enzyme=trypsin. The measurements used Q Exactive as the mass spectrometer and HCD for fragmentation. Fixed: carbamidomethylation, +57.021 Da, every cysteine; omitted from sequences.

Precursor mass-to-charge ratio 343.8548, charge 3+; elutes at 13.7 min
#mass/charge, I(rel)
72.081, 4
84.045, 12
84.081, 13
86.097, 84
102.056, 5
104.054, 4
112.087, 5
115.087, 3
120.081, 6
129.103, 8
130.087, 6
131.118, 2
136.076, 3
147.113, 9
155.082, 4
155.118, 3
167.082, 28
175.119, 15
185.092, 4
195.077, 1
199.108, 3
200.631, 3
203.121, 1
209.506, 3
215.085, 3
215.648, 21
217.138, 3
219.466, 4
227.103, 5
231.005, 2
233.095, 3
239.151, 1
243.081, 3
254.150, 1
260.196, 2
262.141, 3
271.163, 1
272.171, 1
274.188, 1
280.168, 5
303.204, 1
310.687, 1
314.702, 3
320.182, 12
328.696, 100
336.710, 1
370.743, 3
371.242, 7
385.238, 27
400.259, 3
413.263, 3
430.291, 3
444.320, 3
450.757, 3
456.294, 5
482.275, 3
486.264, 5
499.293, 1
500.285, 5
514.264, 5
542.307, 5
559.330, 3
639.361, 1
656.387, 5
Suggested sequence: EMLPEVRR
Confidence: 99%
Also possible: none
Modifications: none
Formula: C43H76N14O13S
Error: -1.1 ppm
Backbone bonds with an ion: 6 of 7
Residues the ladder does not order: V6-R7
Fragment matches: 328.696: y5^2+, 86.097: immonium L/I, 385.238: y6^2+, 215.648: y3^2+, 175.119: y1, 84.045: immonium E-H2O, 320.182: y5-NH3^2+, 542.307: y4-NH3, 280.168: y4^2+, 656.387: y5, 112.087: immonium R-NH3, 227.103: PE internal, 102.056: a1, 219.466: y5^3+, 104.054: immonium M, 72.081: immonium V, 199.108: PE-CO internal, 233.095: a2, 559.330: y4, 482.275: PEVR internal, 413.263: y3-NH3, 450.757: y7^2+, 243.081: b2-H2O, 430.291: y3, 639.361: y5-NH3, 271.163: y4-H2O^2+